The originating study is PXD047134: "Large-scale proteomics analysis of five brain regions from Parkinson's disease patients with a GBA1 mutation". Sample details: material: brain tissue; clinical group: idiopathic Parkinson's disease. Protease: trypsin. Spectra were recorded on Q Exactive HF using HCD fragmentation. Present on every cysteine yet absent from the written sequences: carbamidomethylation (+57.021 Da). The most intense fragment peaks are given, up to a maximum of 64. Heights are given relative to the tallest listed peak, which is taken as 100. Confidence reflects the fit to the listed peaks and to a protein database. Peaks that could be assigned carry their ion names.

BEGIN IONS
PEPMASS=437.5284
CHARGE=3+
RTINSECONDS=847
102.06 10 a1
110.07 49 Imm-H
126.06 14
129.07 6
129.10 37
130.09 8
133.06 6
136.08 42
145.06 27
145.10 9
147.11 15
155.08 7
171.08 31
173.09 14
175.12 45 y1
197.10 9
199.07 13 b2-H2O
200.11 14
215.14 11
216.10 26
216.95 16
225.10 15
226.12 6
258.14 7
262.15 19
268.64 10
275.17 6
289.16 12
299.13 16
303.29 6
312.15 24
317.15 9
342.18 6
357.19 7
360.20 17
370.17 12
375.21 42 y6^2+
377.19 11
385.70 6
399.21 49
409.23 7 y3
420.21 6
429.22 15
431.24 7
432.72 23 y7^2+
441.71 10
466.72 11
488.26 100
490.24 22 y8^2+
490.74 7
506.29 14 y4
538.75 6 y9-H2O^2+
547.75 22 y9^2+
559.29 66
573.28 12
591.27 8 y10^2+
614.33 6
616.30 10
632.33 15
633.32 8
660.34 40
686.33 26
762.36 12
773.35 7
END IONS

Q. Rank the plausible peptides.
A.
  ESDDDSRPPHR (secure)
Likely interfering peptide: SGATAGAAGGR (2+, m/z 438.22): 145.06 = b2, 216.10 = b3, 289.16 = y3, 317.15 = b4, 360.20 = y4, 488.26 = y6, 559.29 = y7, 660.34 = y8